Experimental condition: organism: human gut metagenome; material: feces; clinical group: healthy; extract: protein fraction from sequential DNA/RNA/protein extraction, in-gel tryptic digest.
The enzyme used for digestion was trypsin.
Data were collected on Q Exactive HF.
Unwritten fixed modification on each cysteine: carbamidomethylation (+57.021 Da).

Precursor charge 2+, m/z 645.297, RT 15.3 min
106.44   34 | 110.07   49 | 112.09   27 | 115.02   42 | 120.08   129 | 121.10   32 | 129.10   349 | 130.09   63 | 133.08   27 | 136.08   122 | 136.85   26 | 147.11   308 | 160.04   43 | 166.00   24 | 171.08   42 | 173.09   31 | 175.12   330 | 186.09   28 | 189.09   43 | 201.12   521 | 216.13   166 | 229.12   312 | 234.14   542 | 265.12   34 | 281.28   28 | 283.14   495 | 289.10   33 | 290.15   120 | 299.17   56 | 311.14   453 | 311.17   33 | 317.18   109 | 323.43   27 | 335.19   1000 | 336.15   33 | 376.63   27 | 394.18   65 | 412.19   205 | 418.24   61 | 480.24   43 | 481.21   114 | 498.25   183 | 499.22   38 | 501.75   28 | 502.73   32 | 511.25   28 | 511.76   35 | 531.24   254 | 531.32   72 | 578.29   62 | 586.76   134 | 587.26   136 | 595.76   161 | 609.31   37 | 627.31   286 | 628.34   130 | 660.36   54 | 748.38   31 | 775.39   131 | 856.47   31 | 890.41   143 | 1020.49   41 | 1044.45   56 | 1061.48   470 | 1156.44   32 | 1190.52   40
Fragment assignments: imm. R-NH3 112.09 | y1 175.12 | a2 201.12 | b2 229.12 | y2 290.15 | y3 418.24 | y8^2 502.73 | y9^2 531.24 | y4 531.32 | y10-H2O^2 586.76 | y10-NH3^2 587.26 | y10^2 595.76 | y5 660.36 | y6 775.39 | y7 890.41 | y9-NH3 1044.45 | y9 1061.48 | y10 1190.52
Likeliest peptide: VEGNDDEIKDR (90%)
Formula: C51H84N16O23
Calculated mass: 1288.5895 Da
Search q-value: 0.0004